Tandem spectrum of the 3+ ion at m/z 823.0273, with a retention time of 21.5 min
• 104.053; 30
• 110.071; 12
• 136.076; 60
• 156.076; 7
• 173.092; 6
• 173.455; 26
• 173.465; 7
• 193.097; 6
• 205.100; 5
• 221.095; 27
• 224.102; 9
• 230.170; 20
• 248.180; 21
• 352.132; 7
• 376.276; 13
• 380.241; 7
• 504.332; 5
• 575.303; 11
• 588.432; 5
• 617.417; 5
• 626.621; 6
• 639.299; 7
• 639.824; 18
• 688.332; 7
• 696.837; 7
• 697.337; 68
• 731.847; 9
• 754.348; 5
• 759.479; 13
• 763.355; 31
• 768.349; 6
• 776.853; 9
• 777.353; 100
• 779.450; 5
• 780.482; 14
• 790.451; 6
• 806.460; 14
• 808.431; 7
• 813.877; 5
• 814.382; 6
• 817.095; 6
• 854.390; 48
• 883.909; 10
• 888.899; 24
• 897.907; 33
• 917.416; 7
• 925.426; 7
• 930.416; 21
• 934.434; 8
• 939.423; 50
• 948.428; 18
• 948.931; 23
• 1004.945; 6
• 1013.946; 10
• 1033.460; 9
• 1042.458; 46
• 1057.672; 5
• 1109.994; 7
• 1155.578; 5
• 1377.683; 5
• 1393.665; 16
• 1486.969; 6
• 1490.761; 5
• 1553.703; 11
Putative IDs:
#1 [TMT6plex]-GK[TMT6plex]DTC[Carbamidomethyl]EEDC[Carbamidomethyl]PGSTMGYMA 99%
Calculated mass: 2466.0577 Da
Matched intensity: 66%
Bonds covered: 11 of 17
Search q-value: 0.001
From protein: A-kinase anchor protein 4 (AKAP4, Q5JQC9)
Measured neutral mass: 2466.060 Da
Termini: one end was not made by the enzyme
Fragment annotation: imm M 104.05; imm Y 136.08; y2 221.10; intact tag 230.17; internal MGY 352.13; b3(2+) 380.24; b6(2+) 575.30; b7(2+) 639.82; b8-H2O(2+) 688.33; b8(2+) 697.34; b3 759.48; b9-H2O(2+) 768.35; b9(2+) 777.35; b11(2+) 854.39; b12-H2O(2+) 888.90; b12(2+) 897.91; b13-H2O(2+) 939.42; b13(2+) 948.43; b13(2+) M+1 948.93; b14-H2O(2+) 1004.95; b14(2+) 1013.95; b15-H2O(2+) 1033.46; b15(2+) 1042.46; b8 1393.67; b9 1553.70

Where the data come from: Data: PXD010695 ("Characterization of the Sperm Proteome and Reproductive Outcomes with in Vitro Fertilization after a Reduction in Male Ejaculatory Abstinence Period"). The analysed material came from Homo sapiens. Conditions of this sample: material: sperm from semen; clinical group: normal. The protease here was trypsin. Note that the data were acquired on Orbitrap Fusion with HCD fragmentation.